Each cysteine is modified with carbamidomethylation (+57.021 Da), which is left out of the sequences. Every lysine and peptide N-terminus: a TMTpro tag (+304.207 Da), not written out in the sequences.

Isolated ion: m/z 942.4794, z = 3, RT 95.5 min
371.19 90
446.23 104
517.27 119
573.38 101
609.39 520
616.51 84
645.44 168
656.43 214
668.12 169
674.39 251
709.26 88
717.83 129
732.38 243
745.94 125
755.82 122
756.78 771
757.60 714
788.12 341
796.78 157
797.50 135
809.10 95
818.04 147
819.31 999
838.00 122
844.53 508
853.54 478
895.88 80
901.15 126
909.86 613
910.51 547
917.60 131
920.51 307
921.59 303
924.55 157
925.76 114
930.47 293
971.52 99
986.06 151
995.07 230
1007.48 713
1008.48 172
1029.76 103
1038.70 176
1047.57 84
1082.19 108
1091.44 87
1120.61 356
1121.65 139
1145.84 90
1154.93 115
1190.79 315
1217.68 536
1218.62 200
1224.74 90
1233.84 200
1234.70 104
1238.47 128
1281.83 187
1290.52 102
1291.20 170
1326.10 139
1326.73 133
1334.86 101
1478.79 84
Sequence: SSHLEETGSDSGTLLSTSSQASLAR
Estimated probability: 0.99
Modifications: only the fixed ones; Monoisotopic mass: 2824.4011 Da; Share of listed intensity explained: 55%; Backbone bonds with an ion: 17 of 24; Taxon: Homo sapiens; Stretches of unproven order: S2-G8, S22-L23
Peak assignments:
446.23,y4
517.27,y5
645.44,y6
732.38,y7
819.31,y8
920.51,y9
1007.48,y10
1120.61,y11
1334.86,y13
668.12,y13^2
1478.79,y15
797.50,y16^2
1217.68,y24^2
573.38,b8^2
674.39,b10^2
717.83,b11^2
796.78,b13^2
853.54,b14^2
909.86,b15^2
1047.57,b18^2
1154.93,b20^2
1190.79,b21^2
1290.52,b23^2
1326.10,b24^2
844.53,b14-18^2
901.15,b15-18^2
995.07,b17-18^2
1038.70,b18-18^2
1082.19,b19-18^2
1281.83,b23-18^2
1008.48,y10 13C
1121.65,y11 13C

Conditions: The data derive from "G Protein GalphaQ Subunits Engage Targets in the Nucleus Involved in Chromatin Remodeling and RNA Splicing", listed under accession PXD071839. Species sampled: Homo sapiens. The sample: strain: HEK293A; material: cells; extract: streptavidin pulldown of biotinylated proteins; multiplexed conditions: Galphaq(Q209L)-TurboID, Galphaq(wild type)-TurboID, TurboID-CaaX control. Digested with trypsin. Spectra were acquired by CID fragmentation; the instrument was Orbitrap Fusion. Fragment m/z values are accurate only to about 0.5.